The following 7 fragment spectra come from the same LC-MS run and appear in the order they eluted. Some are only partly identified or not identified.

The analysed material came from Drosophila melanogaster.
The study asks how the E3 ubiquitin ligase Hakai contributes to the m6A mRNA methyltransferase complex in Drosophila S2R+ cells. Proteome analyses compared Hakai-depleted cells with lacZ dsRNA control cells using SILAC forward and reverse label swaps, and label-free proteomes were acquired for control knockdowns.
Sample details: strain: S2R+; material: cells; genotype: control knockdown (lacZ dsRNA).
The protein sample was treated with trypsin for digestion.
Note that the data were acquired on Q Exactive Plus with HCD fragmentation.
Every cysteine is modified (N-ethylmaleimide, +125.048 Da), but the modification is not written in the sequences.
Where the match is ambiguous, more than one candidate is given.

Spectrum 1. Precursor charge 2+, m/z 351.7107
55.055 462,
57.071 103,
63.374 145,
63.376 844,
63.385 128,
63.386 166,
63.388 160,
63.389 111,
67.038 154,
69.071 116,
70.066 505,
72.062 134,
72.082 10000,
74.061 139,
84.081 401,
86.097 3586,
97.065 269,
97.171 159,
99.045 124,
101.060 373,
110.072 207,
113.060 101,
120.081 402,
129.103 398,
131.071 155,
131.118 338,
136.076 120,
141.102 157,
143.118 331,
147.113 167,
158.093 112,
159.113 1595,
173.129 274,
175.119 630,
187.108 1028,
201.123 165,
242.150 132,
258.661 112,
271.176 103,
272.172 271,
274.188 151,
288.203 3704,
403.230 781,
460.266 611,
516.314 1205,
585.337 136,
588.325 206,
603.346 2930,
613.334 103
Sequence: unknown

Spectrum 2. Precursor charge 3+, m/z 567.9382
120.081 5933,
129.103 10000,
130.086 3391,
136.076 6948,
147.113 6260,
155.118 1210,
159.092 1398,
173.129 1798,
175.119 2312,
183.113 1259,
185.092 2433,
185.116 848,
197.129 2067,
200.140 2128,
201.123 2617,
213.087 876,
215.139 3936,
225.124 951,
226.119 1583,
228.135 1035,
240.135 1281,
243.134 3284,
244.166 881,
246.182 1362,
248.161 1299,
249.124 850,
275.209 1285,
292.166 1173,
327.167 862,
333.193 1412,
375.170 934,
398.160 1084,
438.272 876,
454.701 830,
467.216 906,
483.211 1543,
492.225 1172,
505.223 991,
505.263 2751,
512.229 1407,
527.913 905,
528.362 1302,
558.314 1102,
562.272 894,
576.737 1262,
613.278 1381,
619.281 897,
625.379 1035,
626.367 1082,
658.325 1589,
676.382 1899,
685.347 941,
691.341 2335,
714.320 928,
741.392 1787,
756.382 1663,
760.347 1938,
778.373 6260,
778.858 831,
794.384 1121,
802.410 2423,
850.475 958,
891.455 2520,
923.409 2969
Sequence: not identified

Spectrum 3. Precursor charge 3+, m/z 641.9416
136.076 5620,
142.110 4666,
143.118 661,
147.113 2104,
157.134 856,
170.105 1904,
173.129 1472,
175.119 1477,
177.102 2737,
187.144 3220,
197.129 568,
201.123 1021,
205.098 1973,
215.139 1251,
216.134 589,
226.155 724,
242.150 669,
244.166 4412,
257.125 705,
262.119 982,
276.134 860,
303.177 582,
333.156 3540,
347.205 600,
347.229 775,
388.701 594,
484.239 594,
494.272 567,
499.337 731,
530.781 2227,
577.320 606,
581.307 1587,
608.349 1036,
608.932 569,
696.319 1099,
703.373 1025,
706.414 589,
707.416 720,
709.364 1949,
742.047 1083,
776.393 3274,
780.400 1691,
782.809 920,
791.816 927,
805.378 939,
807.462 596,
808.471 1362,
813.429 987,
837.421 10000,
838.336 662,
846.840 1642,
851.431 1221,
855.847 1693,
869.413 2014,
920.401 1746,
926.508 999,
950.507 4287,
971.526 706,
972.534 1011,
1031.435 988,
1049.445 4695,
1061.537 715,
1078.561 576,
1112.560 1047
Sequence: unassigned
Several fragments fit a peptide of similar m/z: LGKYENAVEDCTESLK/3 at m/z 641.97, with 147.113 y1+, 347.229 y3+, 577.320 y5+, 776.393 b7+, 805.378 y6+, 920.401 y7+, 1049.445 y8+

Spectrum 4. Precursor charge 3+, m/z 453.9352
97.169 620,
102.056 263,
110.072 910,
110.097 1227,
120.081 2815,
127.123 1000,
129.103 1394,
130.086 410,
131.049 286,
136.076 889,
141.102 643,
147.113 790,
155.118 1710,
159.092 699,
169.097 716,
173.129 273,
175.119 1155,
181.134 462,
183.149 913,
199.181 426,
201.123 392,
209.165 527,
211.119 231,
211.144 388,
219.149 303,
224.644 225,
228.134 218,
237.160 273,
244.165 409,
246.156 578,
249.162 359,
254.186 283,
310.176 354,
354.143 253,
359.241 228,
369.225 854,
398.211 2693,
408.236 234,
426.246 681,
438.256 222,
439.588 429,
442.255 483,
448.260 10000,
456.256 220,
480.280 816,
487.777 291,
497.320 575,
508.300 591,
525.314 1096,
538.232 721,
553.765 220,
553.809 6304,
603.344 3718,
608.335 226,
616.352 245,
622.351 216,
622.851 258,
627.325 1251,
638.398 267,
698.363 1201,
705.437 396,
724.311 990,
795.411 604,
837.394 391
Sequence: not identified

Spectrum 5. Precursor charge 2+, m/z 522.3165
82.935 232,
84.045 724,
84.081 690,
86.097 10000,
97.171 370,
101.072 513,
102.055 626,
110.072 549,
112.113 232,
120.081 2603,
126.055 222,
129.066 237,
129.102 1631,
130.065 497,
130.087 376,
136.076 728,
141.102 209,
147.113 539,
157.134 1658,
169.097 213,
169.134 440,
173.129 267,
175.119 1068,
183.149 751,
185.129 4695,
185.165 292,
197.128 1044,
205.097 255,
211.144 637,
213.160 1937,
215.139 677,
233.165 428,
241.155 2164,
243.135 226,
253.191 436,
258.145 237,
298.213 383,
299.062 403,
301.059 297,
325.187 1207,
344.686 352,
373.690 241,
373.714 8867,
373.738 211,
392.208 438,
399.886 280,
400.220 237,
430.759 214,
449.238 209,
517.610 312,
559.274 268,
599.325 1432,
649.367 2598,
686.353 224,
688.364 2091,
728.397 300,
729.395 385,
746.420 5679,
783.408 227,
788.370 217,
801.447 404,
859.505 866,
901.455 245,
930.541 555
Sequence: IALPPLYTR 0.85
Explained peaks:
82.935 232 ?,
84.045 724 ?,
84.081 690 ?,
86.097 10000 L/I immonium,
97.171 370 ?,
101.072 513 ?,
102.055 626 ?,
110.072 549 ?,
112.113 232 ?,
120.081 2603 ?,
126.055 222 ?,
129.066 237 ?,
129.102 1631 ?,
130.065 497 ?,
130.087 376 ?,
136.076 728 Y immonium,
141.102 209 ?,
147.113 539 ?,
157.134 1658 a2+,
169.097 213 ?,
169.134 440 ?,
173.129 267 ?,
175.119 1068 y1+,
183.149 751 internal LP-CO,
185.129 4695 b2+,
185.165 292 ?,
197.128 1044 ?,
205.097 255 ?,
211.144 637 internal LP,
213.160 1937 ?,
215.139 677 ?,
233.165 428 ?,
241.155 2164 ?,
243.135 226 ?,
253.191 436 ?,
258.145 237 ?,
298.213 383 b3+,
299.062 403 ?,
301.059 297 ?,
325.187 1207 y5++,
344.686 352 ?,
373.690 241 ?,
373.714 8867 y6++,
373.738 211 ?,
392.208 438 ?,
399.886 280 ?,
400.220 237 ?,
430.759 214 ?,
449.238 209 ?,
517.610 312 ?,
559.274 268 ?,
599.325 1432 ?,
649.367 2598 y5+,
686.353 224 ?,
688.364 2091 ?,
728.397 300 ?,
729.395 385 y6-NH3+,
746.420 5679 y6+,
783.408 227 ?,
788.370 217 ?,
801.447 404 ?,
859.505 866 y7+,
901.455 245 ?,
930.541 555 y8+

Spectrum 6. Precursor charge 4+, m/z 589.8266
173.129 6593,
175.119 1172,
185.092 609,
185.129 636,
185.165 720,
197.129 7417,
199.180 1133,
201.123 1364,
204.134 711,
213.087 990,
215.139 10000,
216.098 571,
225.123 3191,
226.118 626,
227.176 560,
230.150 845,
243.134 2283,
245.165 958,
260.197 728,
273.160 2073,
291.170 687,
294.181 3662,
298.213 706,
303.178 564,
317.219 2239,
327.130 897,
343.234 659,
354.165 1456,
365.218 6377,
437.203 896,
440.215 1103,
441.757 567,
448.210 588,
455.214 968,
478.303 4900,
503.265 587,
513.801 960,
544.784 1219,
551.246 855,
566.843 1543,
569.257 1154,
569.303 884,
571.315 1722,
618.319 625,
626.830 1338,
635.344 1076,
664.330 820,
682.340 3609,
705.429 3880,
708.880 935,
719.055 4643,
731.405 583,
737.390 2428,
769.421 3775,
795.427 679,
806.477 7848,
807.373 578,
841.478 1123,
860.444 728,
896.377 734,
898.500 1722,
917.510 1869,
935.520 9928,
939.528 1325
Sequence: not identified

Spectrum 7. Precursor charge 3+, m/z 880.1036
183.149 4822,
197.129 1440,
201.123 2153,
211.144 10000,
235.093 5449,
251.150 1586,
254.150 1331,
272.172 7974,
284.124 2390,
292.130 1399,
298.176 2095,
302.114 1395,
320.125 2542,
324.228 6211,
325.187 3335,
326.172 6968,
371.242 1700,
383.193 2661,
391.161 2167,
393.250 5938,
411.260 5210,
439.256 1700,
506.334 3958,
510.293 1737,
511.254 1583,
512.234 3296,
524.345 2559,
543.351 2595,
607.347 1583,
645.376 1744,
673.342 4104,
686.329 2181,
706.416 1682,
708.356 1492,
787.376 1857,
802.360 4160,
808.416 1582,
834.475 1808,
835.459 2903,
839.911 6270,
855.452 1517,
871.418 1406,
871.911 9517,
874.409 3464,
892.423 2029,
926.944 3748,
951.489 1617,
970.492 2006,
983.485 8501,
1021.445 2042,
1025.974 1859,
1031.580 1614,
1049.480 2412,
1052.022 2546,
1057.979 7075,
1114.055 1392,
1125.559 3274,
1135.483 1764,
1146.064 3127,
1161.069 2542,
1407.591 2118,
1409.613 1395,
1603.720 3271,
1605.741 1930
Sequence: M[Oxidation]KKHEELETPTFTTYIPIDISE 0.60
Explained peaks:
183.149 4822 ?,
197.129 1440 ?,
201.123 2153 ?,
211.144 10000 ?,
235.093 5449 y2+,
251.150 1586 ?,
254.150 1331 ?,
272.172 7974 ?,
284.124 2390 ?,
292.130 1399 ?,
298.176 2095 ?,
302.114 1395 ?,
320.125 2542 ?,
324.228 6211 ?,
325.187 3335 ?,
326.172 6968 ?,
371.242 1700 ?,
383.193 2661 ?,
391.161 2167 ?,
393.250 5938 ?,
411.260 5210 ?,
439.256 1700 ?,
506.334 3958 ?,
510.293 1737 ?,
511.254 1583 ?,
512.234 3296 ?,
524.345 2559 ?,
543.351 2595 ?,
607.347 1583 ?,
645.376 1744 ?,
673.342 4104 y6+,
686.329 2181 ?,
706.416 1682 ?,
708.356 1492 ?,
787.376 1857 ?,
802.360 4160 ?,
808.416 1582 ?,
834.475 1808 ?,
835.459 2903 ?,
839.911 6270 ?,
855.452 1517 ?,
871.418 1406 ?,
871.911 9517 ?,
874.409 3464 ?,
892.423 2029 ?,
926.944 3748 b15++,
951.489 1617 ?,
970.492 2006 ?,
983.485 8501 b16++,
1021.445 2042 ?,
1025.974 1859 ?,
1031.580 1614 ?,
1049.480 2412 ?,
1052.022 2546 ?,
1057.979 7075 ?,
1114.055 1392 ?,
1125.559 3274 ?,
1135.483 1764 ?,
1146.064 3127 b19++,
1161.069 2542 ?,
1407.591 2118 ?,
1409.613 1395 ?,
1603.720 3271 ?,
1605.741 1930 ?